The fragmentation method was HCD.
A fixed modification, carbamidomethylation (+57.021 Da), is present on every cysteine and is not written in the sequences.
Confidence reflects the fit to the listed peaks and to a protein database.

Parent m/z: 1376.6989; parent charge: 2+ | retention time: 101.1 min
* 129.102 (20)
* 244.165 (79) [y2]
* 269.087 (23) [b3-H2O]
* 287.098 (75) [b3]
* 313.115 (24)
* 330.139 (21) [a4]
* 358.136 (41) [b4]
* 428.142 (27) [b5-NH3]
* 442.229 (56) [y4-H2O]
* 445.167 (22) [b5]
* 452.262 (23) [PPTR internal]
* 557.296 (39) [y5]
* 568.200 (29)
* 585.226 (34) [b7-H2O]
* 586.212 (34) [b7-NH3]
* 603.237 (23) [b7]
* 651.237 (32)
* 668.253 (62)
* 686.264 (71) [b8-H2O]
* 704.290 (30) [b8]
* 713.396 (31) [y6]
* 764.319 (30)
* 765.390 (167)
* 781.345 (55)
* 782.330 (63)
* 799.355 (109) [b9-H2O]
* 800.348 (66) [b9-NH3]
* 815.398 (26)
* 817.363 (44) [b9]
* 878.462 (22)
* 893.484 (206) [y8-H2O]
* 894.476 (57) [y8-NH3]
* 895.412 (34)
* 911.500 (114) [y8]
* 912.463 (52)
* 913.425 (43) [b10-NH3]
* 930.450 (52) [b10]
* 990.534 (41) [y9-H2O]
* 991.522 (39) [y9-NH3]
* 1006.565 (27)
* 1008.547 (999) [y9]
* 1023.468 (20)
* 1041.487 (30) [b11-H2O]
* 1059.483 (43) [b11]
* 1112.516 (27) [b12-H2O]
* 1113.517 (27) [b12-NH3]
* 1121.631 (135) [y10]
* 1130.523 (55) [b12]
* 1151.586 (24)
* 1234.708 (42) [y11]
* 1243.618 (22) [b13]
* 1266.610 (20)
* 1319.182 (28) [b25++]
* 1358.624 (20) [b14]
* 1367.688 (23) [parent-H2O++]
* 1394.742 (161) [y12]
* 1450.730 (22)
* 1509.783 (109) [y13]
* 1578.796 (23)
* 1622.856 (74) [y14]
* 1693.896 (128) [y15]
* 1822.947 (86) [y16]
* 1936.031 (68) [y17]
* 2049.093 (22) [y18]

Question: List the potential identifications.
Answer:
1) DGNASGTTLLEALDCILPPTRPTDKP 0.99

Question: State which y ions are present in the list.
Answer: y2, y5, y6, y8, y9, y10, y11, y12, y13, y14, y15, y16, y17 and y18.

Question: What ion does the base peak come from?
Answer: m/z 1008.547: y9, the last 9 residues (PPTRPTDKP), charge 1+.